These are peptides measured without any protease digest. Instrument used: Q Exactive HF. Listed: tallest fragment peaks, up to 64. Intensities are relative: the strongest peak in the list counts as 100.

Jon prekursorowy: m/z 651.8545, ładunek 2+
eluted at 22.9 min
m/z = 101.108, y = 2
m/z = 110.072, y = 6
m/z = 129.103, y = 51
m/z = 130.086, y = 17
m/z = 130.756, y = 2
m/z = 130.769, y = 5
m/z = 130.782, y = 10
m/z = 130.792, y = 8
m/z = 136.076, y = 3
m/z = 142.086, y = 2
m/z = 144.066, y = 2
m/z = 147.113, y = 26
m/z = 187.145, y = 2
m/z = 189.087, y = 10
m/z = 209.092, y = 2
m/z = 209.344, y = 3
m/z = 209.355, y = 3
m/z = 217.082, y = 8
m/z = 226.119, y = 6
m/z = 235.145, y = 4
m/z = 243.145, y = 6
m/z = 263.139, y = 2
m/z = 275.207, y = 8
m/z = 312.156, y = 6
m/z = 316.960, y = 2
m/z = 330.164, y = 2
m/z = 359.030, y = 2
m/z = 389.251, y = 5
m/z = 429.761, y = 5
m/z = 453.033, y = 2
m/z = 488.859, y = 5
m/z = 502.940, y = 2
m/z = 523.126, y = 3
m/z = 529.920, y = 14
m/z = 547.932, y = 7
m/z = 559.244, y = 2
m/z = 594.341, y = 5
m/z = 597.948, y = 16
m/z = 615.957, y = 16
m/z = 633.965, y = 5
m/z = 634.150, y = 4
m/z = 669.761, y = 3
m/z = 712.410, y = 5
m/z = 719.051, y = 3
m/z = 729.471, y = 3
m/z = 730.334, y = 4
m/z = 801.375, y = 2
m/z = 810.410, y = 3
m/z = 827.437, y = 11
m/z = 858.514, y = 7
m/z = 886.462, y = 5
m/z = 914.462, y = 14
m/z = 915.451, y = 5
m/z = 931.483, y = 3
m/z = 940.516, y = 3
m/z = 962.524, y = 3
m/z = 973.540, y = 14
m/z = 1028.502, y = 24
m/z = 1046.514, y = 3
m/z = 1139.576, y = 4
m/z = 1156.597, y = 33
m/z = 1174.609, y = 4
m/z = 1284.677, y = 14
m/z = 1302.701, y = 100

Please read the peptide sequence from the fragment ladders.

Precursor record: m/z 651.8545 | charge 2+ | neutral mass 1301.694 Da.

We read the y series from the C-terminus, starting from water plus a proton (19.018):
y1 147.113: +128.095 = K
y2 275.207: +128.094 = K
y3 389.251: +114.044 = N
y 729.471: +340.220 = an open gap
y 858.514: +129.043 = E
y 973.540: +115.026 = D
Remaining mass between the last y ion and MH+: 329.16 = an open gap

From the N-terminus, the b series, with one proton (1.007) as its origin:
b2 217.082: +216.075 = a gap that may be C + L/I, or D + T, or E + S (this step gives no order)
b3 330.164: +113.082 = L/I
b 730.334: +400.170 = an open gap
b 801.375: +71.041 = A
b 914.462: +113.087 = L/I
b 1028.502: +114.040 = N
b 1156.597: +128.095 = K
Between the last b ion and the whole peptide (MH+ - H2O): 128.09 = K

Across the two ladders, b 730.334 to the complement of y 729.471: 156.10 = R

So far the sequence reads <216.075>LDERALNKK, with masses in place of the unread parts. L = Leu or Ile.

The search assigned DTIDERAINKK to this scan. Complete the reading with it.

DT weighs 216.075, for the gap of 216.075.
Calculated mass 1301.694 Da; observed 1301.694 Da.

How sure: firm, 99%
Fragment annotation: 101.108 [imm. K], 129.103 [y1-H2O], 130.086 [y1-NH3], 147.113 [y1], 189.087 [a2], 217.082 [b2], 275.207 [y2], 312.156 [b3-H2O], 330.164 [b3], 389.251 [y3], 429.761 [y7++], 594.341 [y10++], 729.471 [y6], 730.334 [b6], 801.375 [b7], 858.514 [y7], 886.462 [a8], 914.462 [b8], 973.540 [y8], 1028.502 [b9], 1139.576 [b10-NH3], 1156.597 [b10], 1302.701 [p]